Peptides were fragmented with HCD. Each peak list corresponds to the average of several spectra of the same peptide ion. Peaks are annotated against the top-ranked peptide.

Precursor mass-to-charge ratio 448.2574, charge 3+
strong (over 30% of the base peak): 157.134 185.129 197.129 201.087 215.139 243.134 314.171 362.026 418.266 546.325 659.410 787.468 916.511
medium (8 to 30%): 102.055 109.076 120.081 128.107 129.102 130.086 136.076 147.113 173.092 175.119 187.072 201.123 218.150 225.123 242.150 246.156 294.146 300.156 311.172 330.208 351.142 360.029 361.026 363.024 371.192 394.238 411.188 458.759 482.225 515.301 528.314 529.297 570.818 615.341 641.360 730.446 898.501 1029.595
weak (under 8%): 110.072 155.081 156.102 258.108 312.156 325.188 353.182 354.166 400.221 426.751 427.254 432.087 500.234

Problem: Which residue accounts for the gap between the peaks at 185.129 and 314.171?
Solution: Gap: 129.042 | Match: glutamate (E) | Residue mass: 129.043

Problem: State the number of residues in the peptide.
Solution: 12 amino acid residues.

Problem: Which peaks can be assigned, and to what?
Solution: {"147.11": "y1", "218.15": "y2", "787.47": "y7", "394.24": "y7++", "916.51": "y8", "458.76": "y8++", "1029.60": "y9", "515.30": "y9++", "615.34": "y11++", "185.13": "b2", "314.17": "b3", "427.25": "b4", "129.10": "y1-H2O", "130.09": "y1-NH3", "201.12": "y2-NH3", "898.50": "y8-H2O", "570.82": "y10-H2O++", "157.13": "a2", "102.06": "imm(E)"}

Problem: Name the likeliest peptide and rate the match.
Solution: LAELEEALQKAK 0.90

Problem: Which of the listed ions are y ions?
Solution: y1, y2, y7, y8, y9 and y11.

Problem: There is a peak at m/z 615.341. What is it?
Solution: Assignment for m/z 615.341: y11++, i.e. the last 11 residues (AELEEALQKAK), charge 2+.

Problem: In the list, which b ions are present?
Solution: b2, b3 and b4.